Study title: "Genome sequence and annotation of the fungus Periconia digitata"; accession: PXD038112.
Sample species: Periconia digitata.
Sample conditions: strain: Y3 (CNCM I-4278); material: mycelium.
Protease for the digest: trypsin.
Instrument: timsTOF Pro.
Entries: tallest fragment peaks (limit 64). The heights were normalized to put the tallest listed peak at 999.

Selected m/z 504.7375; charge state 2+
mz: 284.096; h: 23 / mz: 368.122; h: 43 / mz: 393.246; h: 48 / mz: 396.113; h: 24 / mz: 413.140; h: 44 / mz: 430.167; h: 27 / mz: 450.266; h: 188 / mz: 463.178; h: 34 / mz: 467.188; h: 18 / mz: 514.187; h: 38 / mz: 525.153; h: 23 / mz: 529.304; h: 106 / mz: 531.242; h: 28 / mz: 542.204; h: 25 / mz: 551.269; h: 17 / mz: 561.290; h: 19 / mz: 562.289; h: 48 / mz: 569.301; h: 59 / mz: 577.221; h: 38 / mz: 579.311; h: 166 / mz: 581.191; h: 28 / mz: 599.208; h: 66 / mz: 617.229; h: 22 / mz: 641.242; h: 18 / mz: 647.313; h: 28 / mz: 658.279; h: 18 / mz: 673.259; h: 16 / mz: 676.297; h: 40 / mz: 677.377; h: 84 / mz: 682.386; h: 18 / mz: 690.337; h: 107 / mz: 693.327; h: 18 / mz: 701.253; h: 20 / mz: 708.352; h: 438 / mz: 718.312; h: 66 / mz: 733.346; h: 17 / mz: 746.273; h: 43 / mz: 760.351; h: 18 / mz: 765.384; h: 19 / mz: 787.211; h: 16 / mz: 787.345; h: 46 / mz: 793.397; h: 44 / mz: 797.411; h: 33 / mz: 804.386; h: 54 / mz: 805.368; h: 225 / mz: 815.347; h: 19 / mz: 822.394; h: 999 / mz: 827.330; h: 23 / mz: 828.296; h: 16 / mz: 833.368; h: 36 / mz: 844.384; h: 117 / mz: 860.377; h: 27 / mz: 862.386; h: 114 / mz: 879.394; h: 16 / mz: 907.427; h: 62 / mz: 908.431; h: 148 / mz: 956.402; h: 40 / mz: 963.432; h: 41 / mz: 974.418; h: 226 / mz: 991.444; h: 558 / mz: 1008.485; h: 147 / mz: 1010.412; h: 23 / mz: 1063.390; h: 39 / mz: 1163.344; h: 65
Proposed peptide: WNEEGFVK
ID confidence: very strong
Alternative assignments: none
PTMs: none
Formula: C47H65N11O14
Calculated monoisotopic mass: 1007.4712 Da
Error: -10.7 ppm
Explained intensity: 48%
Bond coverage: 5 of 7
From protein: Xylulose kinase (PDIGIT_LOCUS10072, A0A9W4XTF0)
Precursor neutral mass: 1007.460 Da
Fragment matches:
284.096 → b_2-NH3
393.246 → y_3
413.140 → b_3-NH3
430.167 → b_3
450.266 → y_4
463.178 → int. EEGF
561.290 → y_5-H2O
562.289 → y_5-NH3
579.311 → y_5
599.208 → b_5-NH3
690.337 → y_6-H2O
708.352 → y_6
746.273 → b_6-NH3
804.386 → y_7-H2O
805.368 → y_7-NH3
822.394 → y_7